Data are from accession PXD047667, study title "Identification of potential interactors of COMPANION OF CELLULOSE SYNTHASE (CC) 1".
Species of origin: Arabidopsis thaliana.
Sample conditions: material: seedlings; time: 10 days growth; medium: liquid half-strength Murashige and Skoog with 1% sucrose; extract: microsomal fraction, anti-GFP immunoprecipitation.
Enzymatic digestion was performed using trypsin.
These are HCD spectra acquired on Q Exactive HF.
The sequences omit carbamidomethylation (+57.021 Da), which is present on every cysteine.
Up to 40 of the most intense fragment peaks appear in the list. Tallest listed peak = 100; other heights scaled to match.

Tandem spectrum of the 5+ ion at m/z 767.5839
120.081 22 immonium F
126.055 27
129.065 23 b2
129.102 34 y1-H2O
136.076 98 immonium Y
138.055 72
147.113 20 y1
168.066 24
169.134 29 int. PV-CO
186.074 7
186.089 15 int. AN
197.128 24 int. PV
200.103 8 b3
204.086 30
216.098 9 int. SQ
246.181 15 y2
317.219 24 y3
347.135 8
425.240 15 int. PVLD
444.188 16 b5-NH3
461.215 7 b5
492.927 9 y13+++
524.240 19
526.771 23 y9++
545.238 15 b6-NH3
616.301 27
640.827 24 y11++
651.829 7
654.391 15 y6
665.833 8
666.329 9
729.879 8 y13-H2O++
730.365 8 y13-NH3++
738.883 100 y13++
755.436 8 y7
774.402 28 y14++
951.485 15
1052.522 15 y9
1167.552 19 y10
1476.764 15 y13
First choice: GAANFTSQVIIM[Oxidation]NHPGQIGNGYAPVLDCHTSHIAVK
Estimated confidence: 0.85
Next best: none close
PTMs: oxidation on M12 | Monoisotopic mass: 3832.8777 Da | Precursor mass error: +1.4 ppm | Share of listed intensity explained: 72% | Bond coverage: 13 of 35 | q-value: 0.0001 | Measured neutral mass: 3832.883 Da | Residues whose order the peaks leave open: G1-A2, N4-F5, T6-Y22, P24-V25, C28-H29, S31-I33